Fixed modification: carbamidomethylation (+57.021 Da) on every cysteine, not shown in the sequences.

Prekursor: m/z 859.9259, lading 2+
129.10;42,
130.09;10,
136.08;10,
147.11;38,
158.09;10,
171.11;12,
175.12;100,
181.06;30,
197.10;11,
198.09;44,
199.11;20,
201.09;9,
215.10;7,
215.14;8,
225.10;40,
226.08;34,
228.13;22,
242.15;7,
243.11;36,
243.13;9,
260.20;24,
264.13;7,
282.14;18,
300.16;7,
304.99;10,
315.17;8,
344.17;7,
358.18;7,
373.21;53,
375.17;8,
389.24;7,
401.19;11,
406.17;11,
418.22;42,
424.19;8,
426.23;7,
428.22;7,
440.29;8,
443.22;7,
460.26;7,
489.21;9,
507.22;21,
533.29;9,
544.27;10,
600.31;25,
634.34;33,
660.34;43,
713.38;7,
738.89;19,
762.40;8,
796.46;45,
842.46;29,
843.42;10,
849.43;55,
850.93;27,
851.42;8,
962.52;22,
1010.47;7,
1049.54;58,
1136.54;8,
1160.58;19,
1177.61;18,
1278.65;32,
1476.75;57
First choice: QNPTTQSLSQTGSELK
Conf.: very high
Not ruled out: none close
Elemental formula: C70H119N21O29 | Monoisotopic mass: 1717.8483 Da | Matched intensity: 51% | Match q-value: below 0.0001 | Protein's organism: Mus musculus | Observed mass: 1717.837 Da | Order not fixed by the main ion series: Q1-N2, P3-T4, G12-S13
Peak identities: {"147.11": "y1", "260.20": "y2", "389.24": "y3", "533.29": "y5", "634.34": "y6", "762.40": "y7", "849.43": "y8", "962.52": "y9", "1049.54": "y10", "1177.61": "y11", "1278.65": "y12", "1476.75": "y14", "738.89": "y14^2", "243.11": "b2", "129.10": "y1-18", "130.09": "y1-17", "1160.58": "y11-17", "225.10": "b2-18", "226.08": "b2-17", "424.19": "b4-17", "850.93": "precursor-18^2", "851.42": "precursor-17^2", "171.11": "int PT-28", "199.11": "int PT", "215.14": "int EL-28", "243.13": "int EL", "282.14": "int PTT-18", "300.16": "int PTT", "428.22": "int PTTQ"}

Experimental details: Material from Mus musculus was analysed. Experimental condition: material: male germ cells; fraction: fraction 1. The protease used was trypsin. Spectra were recorded on Q Exactive HF using HCD fragmentation.